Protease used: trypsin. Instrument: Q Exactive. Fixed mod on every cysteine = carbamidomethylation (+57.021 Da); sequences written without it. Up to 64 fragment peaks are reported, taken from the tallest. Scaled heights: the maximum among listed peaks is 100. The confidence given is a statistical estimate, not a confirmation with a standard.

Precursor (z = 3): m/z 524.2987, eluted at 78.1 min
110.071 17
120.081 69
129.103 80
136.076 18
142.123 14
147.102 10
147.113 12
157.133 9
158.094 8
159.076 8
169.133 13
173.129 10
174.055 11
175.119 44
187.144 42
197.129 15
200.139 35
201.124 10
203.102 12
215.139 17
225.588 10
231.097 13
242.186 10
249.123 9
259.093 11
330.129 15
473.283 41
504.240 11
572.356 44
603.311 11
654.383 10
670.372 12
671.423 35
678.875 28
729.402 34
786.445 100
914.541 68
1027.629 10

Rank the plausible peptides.
1) LTEEALKDVVNAIR, probability 99%

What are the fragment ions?
158.094 -> y1-NH3; 175.119 -> y1; 187.144 -> a2; 197.129 -> b2-H2O; 203.102 -> int. TE-CO; 215.139 -> b2; 231.097 -> int. TE; 242.186 -> int. LK; 259.093 -> int. EE; 330.129 -> int. EEA; 473.283 -> y4; 572.356 -> y5; 654.383 -> y6-NH3; 670.372 -> y12-NH3(2+); 671.423 -> y6; 678.875 -> y12(2+); 729.402 -> y13(2+); 786.445 -> y7; 914.541 -> y8; 1027.629 -> y9

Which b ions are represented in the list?
b2.

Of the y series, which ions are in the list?
y1, y4, y5, y6, y7, y8, y9, y12 and y13.